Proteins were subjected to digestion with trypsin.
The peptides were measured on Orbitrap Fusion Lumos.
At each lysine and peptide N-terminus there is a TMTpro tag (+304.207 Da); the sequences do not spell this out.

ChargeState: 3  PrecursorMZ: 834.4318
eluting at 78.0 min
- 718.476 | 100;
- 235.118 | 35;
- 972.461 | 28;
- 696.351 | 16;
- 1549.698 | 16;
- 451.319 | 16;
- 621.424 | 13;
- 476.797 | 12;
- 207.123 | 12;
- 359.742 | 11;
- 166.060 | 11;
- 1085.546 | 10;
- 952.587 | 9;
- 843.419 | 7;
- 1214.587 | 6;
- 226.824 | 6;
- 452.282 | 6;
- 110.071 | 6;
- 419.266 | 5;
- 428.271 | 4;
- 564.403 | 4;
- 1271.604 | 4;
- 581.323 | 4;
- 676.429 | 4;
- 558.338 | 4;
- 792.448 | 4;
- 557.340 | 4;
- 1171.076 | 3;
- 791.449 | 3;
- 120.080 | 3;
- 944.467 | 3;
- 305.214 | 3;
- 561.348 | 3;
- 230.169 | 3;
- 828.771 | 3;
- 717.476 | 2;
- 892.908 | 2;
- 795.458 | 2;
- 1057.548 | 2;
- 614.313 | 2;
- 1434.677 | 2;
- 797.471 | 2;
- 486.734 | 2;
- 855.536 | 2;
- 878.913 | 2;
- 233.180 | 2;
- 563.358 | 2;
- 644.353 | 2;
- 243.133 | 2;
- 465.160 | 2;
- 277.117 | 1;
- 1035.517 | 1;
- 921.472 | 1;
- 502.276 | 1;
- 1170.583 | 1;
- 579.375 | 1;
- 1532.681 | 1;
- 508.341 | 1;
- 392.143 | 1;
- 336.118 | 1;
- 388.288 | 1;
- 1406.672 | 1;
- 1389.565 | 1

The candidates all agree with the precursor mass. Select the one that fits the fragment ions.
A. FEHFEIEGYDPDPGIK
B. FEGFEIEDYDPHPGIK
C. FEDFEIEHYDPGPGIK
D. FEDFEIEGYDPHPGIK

Result: D, FEDFEIEGYDPHPGIK.

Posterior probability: 99%
Ions assigned: [(718.48, "y4+"), (235.12, "int. PH"), (972.46, "b5+"), (696.35, "b3+"), (1549.70, "b10+"), (451.32, "y1+"), (621.42, "y3+"), (476.80, "y6++"), (207.12, "int. PH-CO"), (359.74, "y4++"), (1085.55, "b6+"), (952.59, "y6+"), (843.42, "b4+"), (1214.59, "b7+"), (452.28, "b1+"), (110.07, "H immonium"), (428.27, "y5++"), (564.40, "y2+"), (1271.60, "b8+"), (581.32, "b2+"), (120.08, "F immonium"), (944.47, "a5+"), (305.21, "cleaved tag"), (1057.55, "a6+"), (1434.68, "b9+"), (855.54, "y5+"), (644.35, "y9++"), (243.13, "int. EI"), (465.16, "int. EGYD"), (277.12, "int. FE"), (502.28, "int. PHPGI"), (392.14, "int. EDF"), (336.12, "int. GYD"), (1406.67, "a9+")]